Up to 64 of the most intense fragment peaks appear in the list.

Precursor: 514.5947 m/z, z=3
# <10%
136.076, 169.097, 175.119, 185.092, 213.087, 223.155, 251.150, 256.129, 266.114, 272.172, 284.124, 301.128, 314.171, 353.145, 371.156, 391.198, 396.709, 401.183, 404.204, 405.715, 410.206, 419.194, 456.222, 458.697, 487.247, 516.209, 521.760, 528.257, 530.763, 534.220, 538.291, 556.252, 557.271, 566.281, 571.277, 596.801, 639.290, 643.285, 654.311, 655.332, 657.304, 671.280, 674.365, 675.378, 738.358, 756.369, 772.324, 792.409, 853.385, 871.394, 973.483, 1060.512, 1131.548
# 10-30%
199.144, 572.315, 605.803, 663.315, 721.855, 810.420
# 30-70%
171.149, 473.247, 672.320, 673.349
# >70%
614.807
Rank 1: VVDPASYHTVPSNR (0.99)
Calculated monoisotopic mass: 1540.7634 Da
Share of listed intensity explained: 80%
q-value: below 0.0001
Measured neutral mass: 1540.762 Da
Residues whose order the peaks leave open: H8-T9, P11-N13
Peaks accounted for: {"136.076": "imm. Y", "169.097": "internal-PA", "171.149": "a2", "175.119": "y1", "185.092": "internal-PS", "199.144": "b2", "213.087": "internal-DP", "256.129": "internal-PAS", "284.124": "internal-DPA", "301.128": "internal-YH", "314.171": "b3", "371.156": "internal-DPAS", "396.709": "y7-18^2", "405.715": "y7^2", "410.206": "y11^3", "419.194": "internal-PASY", "456.222": "y4-17", "473.247": "y4", "487.247": "y8^2", "521.760": "y9-18^2", "530.763": "y9^2", "556.252": "internal-PASYH", "557.271": "y10-18^2", "566.281": "y10^2", "572.315": "y5", "605.803": "y11-18^2", "614.807": "y11^2", "657.304": "internal-PASYHT", "663.315": "y12-18^2", "672.320": "y12^2", "721.855": "y13^2", "792.409": "y7-18", "810.420": "y7", "973.483": "y8", "1060.512": "y9", "1131.548": "y10"}

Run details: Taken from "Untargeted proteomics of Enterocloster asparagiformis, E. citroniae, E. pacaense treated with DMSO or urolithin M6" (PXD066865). Sample details: material: cell lysate; treatment: vehicle (DMSO); time: 4 h. Cleavage enzyme: trypsin. The experiment used Orbitrap Fusion as its mass spectrometer.